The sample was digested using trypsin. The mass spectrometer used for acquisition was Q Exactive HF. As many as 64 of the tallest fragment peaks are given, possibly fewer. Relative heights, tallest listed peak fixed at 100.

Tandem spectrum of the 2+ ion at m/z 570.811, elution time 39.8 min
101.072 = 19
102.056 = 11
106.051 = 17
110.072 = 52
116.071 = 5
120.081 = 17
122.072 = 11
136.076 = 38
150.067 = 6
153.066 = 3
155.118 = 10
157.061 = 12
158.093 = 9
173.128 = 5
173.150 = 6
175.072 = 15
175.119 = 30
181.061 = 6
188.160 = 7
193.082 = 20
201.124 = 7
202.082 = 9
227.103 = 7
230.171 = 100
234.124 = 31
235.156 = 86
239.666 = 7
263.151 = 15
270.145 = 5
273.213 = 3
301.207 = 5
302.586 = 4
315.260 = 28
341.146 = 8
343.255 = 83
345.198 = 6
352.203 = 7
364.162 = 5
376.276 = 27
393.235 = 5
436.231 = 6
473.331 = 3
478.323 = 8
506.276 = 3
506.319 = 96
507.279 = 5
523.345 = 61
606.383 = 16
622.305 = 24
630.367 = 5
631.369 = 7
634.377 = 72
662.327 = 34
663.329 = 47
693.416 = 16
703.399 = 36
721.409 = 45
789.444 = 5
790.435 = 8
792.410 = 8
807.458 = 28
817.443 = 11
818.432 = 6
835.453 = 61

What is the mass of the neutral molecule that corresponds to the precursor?
The value is 1139.607 Da, the product of (m/z − 1.00728) and 2.

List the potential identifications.
1) [+229.1629]-IYQSNISS 99%

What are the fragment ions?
{"230.17": "tag ion", "506.32": "b2", "343.26": "b1", "634.38": "b3", "835.45": "b5", "721.41": "b4", "136.08": "immonium Y", "703.40": "b4-H2O", "807.46": "a5", "315.26": "a1", "193.08": "y2", "101.07": "immonium Q", "106.05": "y1", "606.38": "a3", "693.42": "a4", "175.07": "y2-H2O", "817.44": "b5-H2O", "202.08": "internal SN", "478.32": "a2", "201.12": "internal IS", "818.43": "b5-NH3", "173.13": "internal IS-CO"}

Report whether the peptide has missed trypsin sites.
Missed cleavages: none.

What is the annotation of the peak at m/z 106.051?
The annotation at m/z 106.051 is y1, which stands for the last residue (S), charge 1+.

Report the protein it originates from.
Secernin-3 (Scrn3, Q3TMH2), residues 411 to 418.